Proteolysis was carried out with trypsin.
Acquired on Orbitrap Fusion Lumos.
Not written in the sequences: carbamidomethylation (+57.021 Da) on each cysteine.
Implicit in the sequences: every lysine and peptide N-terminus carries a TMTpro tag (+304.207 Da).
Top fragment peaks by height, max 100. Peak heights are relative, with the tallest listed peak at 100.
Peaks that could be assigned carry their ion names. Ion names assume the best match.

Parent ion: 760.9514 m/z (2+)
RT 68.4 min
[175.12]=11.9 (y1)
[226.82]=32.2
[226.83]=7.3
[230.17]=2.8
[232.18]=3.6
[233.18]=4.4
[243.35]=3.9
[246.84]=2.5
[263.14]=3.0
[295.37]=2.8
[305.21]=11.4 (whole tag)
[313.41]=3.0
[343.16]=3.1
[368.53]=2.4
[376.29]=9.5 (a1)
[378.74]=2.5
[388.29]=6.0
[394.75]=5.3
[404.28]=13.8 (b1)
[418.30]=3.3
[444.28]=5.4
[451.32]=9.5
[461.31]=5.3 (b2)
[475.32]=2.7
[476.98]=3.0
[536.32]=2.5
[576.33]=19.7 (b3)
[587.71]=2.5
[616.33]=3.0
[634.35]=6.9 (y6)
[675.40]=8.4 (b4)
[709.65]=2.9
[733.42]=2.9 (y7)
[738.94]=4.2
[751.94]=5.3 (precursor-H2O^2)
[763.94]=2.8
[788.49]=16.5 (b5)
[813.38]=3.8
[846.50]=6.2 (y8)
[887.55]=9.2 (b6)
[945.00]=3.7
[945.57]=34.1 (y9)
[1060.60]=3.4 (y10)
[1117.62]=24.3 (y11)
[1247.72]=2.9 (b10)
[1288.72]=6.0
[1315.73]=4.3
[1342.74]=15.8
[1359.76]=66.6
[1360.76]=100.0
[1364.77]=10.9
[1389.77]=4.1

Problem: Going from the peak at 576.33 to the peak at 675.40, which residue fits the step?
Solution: The interval measures 99.07 and matches valine (V), residue mass 99.07.

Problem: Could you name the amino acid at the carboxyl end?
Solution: Arginine, R.

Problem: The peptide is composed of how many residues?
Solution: 12 residues long.

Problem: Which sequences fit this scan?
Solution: VGDVLVTTASVR [confident, 99%]

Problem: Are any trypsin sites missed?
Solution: None were missed.